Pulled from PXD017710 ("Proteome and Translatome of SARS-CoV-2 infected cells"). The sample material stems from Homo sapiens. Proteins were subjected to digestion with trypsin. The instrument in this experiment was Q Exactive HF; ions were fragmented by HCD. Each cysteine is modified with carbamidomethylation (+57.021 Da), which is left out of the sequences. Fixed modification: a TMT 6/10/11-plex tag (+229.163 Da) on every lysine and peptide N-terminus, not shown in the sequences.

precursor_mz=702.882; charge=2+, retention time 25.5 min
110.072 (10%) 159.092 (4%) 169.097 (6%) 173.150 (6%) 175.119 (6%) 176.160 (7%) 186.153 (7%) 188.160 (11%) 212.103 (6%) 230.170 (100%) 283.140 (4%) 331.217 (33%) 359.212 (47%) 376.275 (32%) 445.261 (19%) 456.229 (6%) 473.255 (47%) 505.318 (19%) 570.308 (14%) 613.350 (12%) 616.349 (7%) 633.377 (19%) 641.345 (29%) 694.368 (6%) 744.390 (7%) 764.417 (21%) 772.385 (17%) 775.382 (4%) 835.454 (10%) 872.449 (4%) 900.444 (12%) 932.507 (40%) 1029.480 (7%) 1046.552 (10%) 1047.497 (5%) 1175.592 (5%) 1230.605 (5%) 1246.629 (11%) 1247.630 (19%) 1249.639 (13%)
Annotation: int PA = 169.10; int NP = 212.10; whole tag = 230.17; int NPA = 283.14; a1 = 331.22; b1 = 359.21; y1 = 376.28; a2 = 445.26; b2-NH3 = 456.23; b2 = 473.26; y2 = 505.32; b3 = 570.31; a4 = 613.35; y3-NH3 = 616.35; y3 = 633.38; b4 = 641.35; p-NH3²⁺ = 694.37; a5 = 744.39; y4 = 764.42; b5 = 772.39; y5 = 835.45; a6 = 872.45; b6 = 900.44; y6 = 932.51; b7 = 1029.48; y7 = 1046.55
Proposed peptide: ENPAMQEK, 0.99
Modified residues: only the fixed ones
Theoretical neutral mass: 1403.7484 Da
Explained intensity: 83%
Bond coverage: 7 of 7
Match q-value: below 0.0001
Stretches of unproven order: none